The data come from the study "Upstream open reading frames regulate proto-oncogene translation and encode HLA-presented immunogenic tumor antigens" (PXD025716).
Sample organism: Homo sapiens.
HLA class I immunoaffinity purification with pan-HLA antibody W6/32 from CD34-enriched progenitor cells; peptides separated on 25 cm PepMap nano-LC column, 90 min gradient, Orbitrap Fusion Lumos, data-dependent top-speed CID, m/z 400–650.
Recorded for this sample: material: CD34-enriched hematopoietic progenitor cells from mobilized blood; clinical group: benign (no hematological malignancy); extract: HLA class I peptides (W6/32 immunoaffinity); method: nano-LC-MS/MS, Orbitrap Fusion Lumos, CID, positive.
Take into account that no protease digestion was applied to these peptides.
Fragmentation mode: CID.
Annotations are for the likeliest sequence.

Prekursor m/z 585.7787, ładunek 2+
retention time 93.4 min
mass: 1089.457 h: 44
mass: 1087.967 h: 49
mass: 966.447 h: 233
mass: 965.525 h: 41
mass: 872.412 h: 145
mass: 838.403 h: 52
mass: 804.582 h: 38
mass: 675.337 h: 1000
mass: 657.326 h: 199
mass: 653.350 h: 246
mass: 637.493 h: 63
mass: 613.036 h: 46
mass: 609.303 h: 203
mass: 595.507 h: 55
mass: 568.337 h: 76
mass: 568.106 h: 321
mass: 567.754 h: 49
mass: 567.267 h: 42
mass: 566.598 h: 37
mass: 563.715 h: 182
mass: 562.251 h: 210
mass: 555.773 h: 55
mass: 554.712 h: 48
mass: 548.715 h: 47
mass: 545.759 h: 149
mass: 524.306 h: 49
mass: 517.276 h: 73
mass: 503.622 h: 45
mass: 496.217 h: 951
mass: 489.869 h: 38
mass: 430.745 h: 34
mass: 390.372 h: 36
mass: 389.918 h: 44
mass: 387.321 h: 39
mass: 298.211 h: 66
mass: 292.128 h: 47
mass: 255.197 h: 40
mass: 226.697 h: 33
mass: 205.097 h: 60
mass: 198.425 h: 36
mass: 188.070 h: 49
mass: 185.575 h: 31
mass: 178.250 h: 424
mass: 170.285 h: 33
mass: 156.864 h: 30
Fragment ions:
y1 +W 205.10
y3 +YQ 496.22
y4 +I 609.30
b5 562.25
b6 +I 675.34
b7 +Y 838.40
b8 +Q 966.45
b6-H2O 657.33
YQ internal 292.13
Interpretation: MTLSEIYQW
Reliability: firm, 98%
Chemical formula: C54H79N11O16S | Theoretical neutral mass: 1169.5427 Da | Share of listed intensity explained: 51% | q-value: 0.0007 | From protein: Forkhead box protein J3 (FOXJ3, Q9UPW0) | Location: 99-107